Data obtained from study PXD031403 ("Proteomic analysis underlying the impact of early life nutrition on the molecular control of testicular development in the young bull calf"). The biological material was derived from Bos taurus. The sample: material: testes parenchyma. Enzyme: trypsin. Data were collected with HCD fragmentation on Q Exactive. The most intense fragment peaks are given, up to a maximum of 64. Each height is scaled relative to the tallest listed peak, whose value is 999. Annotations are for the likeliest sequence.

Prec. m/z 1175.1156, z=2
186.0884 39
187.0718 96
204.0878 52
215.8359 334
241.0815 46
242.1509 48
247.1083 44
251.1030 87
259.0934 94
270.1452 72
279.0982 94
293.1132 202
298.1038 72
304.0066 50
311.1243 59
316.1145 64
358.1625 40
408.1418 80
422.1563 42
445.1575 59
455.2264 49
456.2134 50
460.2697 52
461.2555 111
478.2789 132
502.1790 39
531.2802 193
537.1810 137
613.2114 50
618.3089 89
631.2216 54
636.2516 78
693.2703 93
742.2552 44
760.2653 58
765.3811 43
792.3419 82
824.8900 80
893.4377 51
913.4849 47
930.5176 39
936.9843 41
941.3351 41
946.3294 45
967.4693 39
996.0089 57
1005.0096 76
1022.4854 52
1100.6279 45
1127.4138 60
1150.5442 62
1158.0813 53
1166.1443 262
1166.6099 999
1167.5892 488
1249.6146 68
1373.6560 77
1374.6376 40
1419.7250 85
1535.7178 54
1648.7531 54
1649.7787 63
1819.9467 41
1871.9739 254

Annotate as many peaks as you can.
m/z 531.2802: y5
m/z 618.3089: y6
m/z 765.3811: y7
m/z 893.4377: y8
m/z 1022.4854: y9
m/z 1150.5442: y10
m/z 1249.6146: y11
m/z 1419.7250: y13
m/z 1871.9739: y17
m/z 1005.0096: y18++
m/z 478.2789: b4
m/z 930.5176: b8
m/z 1100.6279: b10
m/z 996.0089: y18-H2O++
m/z 460.2697: b4-H2O
m/z 461.2555: b4-NH3
m/z 913.4849: b8-NH3
m/z 1166.6099: parent-NH3++

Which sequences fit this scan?
QVIHPNQIAVVQEQFSPSAEK
Posterior probability: 0.99

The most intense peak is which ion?
Peak at m/z 1166.6099, assigned parent-NH3++: the whole peptide after loss of ammonia.

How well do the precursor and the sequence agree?
Using the theoretical m/z of 1175.1135, one obtains an error of +1.8 ppm.

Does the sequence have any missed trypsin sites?
Count: 0.